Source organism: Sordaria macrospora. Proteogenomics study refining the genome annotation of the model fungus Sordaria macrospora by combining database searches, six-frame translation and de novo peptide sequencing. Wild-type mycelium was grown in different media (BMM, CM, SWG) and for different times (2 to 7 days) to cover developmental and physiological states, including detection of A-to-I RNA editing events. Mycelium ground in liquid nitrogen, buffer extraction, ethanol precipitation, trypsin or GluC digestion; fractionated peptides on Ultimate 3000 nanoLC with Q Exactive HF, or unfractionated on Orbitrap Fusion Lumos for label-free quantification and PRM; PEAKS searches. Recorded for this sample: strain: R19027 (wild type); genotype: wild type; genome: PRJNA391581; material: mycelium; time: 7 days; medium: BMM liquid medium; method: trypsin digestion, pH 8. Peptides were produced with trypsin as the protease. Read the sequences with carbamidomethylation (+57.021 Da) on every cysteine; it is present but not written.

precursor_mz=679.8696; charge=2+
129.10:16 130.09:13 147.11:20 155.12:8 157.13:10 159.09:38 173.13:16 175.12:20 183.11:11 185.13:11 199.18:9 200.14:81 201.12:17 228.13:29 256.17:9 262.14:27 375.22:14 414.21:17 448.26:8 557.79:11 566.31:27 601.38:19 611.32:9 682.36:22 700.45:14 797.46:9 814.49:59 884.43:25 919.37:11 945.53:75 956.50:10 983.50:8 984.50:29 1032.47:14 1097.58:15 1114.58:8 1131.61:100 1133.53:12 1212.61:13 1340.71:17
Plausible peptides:
  NIWMNVNAIKR, very strong
Calculated mass: 1357.7289 Da; Precursor mass error: -3.1 ppm; Protein's organism: Sordaria macrospora; Observed mass: 1357.725 Da; Specificity: one end was not made by the enzyme; Order not fixed by the main ion series: N1-I2, N7-K10
Annotation:
mz,ion
175.12,y(1)
601.38,y(5)
700.45,y(6)
814.49,y(7)
945.53,y(8)
1131.61,y(9)
566.31,y(9)²⁺
228.13,b(2)
414.21,b(3)
797.46,y(7)-NH3
1114.58,y(9)-NH3
557.79,y(9)-NH3²⁺
200.14,a(2)
157.13,AI-CO internal
185.13,AI internal
159.09,immonium W